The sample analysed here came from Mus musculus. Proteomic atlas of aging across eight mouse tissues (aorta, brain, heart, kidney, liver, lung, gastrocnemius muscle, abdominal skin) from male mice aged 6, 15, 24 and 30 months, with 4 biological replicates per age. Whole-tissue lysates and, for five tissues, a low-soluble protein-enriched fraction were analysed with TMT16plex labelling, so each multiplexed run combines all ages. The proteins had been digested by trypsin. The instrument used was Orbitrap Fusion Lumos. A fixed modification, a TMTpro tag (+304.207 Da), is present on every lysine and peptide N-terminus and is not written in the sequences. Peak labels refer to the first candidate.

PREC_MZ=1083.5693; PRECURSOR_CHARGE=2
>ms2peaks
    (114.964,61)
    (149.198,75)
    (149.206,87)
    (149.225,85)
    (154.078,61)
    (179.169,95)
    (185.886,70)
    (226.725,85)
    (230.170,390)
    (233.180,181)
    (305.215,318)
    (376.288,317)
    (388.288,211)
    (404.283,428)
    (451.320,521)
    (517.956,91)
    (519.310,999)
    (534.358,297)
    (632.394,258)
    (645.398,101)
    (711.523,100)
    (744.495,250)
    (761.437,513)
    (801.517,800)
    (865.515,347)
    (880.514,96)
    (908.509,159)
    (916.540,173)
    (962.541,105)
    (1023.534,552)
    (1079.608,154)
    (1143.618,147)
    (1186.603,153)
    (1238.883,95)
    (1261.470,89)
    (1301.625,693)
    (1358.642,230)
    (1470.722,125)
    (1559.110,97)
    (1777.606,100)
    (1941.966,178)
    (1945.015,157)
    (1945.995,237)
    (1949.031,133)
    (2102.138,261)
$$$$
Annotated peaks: 451.320 y1 | 865.515 y5 | 404.283 b1 | 519.310 b2 | 632.394 b3 | 761.437 b4 | 908.509 b5 | 1023.534 b6 | 1186.603 b7 | 1301.625 b8 | 1358.642 b9 | 534.358 y2-CH4SO | 744.495 y4-CH4SO | 801.517 y5-CH4SO | 916.540 y6-CH4SO | 1079.608 y7-CH4SO | 376.288 a1 | 880.514 a5 | 305.215 intact tag
Matches: {"VDIEFDYDGPLM[+15.9949]K": "very strong, 99%"}
Error: +1.3 ppm
Organism: Mus musculus
Order not shown by the fragments: P10-M12